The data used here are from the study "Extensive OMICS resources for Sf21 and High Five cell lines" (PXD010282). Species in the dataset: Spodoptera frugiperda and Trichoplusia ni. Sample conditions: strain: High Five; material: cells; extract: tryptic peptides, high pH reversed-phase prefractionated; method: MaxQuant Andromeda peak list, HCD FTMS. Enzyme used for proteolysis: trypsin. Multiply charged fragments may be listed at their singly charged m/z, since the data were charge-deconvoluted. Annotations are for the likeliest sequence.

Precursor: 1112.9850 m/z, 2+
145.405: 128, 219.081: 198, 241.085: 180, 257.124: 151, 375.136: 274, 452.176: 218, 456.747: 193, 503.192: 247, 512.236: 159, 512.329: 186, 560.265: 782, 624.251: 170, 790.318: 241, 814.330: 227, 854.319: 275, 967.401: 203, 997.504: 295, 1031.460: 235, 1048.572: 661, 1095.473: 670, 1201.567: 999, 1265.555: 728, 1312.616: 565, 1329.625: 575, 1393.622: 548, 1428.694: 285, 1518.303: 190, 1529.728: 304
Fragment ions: y6 624.251 | y8 854.319 | y9 967.401 | y10 1095.473 | y12 1265.555 | y13 1393.622 | b3 375.136 | b4 503.192 | y6-CH4SO 560.265 | y8-CH4SO 790.318 | y10-CH4SO 1031.460 | y12-CH4SO 1201.567 | y13-CH4SO 1329.625 | y14-CH4SO 1428.694 | b7-H2O 814.330 | a2 219.081
Candidate: DMQQETVQGLQIDDGGGM(+15.99)MR [45%]; or DMQQETVQGLQIDDGGGMM(+15.99)R [45%]
The doubt is over which residue is modified.
Source protein: DNA damage-binding protein 1 (LOC113492460, A0A7E5VBV3) | Taxon: Trichoplusia ni | Observed mass: 2223.955 Da